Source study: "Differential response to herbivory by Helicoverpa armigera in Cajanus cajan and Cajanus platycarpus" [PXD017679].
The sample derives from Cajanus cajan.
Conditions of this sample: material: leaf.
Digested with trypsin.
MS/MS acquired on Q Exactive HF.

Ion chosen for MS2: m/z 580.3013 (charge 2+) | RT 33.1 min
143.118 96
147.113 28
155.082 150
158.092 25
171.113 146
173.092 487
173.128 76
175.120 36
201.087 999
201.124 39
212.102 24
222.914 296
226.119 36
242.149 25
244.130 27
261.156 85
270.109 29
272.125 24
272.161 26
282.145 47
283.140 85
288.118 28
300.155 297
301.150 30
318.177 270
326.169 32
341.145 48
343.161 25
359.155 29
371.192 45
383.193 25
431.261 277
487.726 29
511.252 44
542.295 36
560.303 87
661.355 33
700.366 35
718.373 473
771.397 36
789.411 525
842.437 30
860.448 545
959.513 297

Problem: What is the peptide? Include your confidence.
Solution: AEVAAGTEIGNK
P(correct): 0.99

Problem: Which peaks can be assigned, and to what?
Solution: b2+ = 201.087 | y9+ = 860.448 | y8+ = 789.411 | a2+ = 173.092 | y7+ = 718.373 | b3+ = 300.155 | y10+ = 959.513 | y4+ = 431.261 | y3+ = 318.177 | int. VA = 171.113 | int. VA-CO = 143.118 | y5+ = 560.303 | y2+ = 261.156 | b3-H2O+ = 282.145 | b4+ = 371.192 | y8-H2O+ = 771.397 | y5-H2O+ = 542.295 | y7-H2O+ = 700.366 | y6+ = 661.355 | y3-NH3+ = 301.150 | int. GTE-H2O = 270.109 | int. AGTE = 359.155 | int. GTE = 288.118 | y1+ = 147.113 | y2-NH3+ = 244.130 | a3+ = 272.161 | int. VAA = 242.149

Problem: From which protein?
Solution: adenylate kinase (KK1_003174, A0A151SQ57), residues 34 to 45.

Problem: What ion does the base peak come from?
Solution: At m/z 201.087 the ion is b2+, which denotes the first 2 residues (AE), charge 1+.